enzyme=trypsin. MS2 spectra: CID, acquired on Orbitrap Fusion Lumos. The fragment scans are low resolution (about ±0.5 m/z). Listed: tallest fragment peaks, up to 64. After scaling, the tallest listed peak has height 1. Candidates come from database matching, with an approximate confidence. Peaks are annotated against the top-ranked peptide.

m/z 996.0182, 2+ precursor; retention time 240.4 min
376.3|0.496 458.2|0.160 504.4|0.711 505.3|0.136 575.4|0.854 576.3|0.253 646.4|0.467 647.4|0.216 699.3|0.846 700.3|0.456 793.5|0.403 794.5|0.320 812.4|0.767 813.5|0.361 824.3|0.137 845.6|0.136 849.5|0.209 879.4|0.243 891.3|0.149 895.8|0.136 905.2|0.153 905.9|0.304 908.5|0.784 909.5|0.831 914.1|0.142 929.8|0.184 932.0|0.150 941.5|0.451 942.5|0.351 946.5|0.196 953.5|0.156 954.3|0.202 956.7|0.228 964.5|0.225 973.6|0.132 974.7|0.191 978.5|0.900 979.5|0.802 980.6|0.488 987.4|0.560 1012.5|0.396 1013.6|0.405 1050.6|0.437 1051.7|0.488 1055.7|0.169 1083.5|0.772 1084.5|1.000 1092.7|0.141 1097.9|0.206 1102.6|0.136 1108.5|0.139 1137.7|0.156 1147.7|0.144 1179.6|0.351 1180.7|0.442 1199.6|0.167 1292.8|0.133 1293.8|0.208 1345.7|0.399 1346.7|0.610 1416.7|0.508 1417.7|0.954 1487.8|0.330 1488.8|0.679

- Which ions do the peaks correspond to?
  y1: 376.3
y2: 504.4
y3: 575.4
y4: 646.4
y5: 793.5
y6: 908.5
y8: 1050.6
y9: 1179.6
y10: 1292.8
y16++: 946.5
b5: 458.2
b7: 699.3
b8: 812.4
b9: 941.5
b10: 1012.5
b11: 1083.5
b13: 1345.7
b14: 1416.7
b15: 1487.8
precursor-H2O++: 987.4
y2 iso1: 505.3
y3 iso1: 576.3
y4 iso1: 647.4
b7 iso1: 700.3
b8 iso1: 813.5

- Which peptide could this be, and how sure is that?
  1. [Acetyl]-GSEAAQLLEAADFAAQK[TMT6plex]	0.99

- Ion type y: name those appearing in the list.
  y1, y2, y3, y4, y5, y6, y8, y9, y10 and y16.